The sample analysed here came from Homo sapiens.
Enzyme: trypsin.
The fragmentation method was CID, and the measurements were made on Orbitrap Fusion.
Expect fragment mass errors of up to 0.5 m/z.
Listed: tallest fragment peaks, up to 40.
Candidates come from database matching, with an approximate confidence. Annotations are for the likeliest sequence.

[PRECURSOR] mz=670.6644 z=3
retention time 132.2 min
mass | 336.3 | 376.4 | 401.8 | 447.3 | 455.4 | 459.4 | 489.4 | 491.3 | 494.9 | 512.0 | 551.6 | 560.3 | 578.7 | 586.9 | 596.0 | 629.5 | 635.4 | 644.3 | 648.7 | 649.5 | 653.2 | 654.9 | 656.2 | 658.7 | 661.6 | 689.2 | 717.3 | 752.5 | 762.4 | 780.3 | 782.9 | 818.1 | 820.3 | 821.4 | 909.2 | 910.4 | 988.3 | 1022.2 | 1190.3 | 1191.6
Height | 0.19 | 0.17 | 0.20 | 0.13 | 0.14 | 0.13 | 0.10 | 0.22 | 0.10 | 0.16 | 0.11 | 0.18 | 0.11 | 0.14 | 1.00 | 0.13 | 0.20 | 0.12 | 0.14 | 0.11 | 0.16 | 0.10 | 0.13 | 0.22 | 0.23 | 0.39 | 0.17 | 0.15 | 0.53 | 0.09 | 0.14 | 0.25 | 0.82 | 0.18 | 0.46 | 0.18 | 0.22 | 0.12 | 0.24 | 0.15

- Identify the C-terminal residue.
  Arginine, i.e. R.

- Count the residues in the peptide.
  15 amino acid residues.

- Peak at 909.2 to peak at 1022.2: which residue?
  A difference of 113.0 is observed; it matches leucine or isoleucine (L/I), residue mass 113.1.

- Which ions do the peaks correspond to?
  {"y7(2+)": 455.4, "b7(2+)": 494.9, "y8(2+)": 512.0, "b8(2+)": 551.6, "y4 or a3": 560.3, "y10-H2O(2+)": 586.9, "y10(2+)": 596.0, "y11(2+)": 661.6, "b4": 689.2, "y6": 762.4, "b5": 820.3, "b5 M+1": 821.4, "y7": 909.2, "y7 M+1": 910.4, "b7": 988.3, "y8": 1022.2, "y10": 1190.3}

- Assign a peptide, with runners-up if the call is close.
  - (+229.16)-TC(+57.02)PTMPALFSDHTFR - 0.99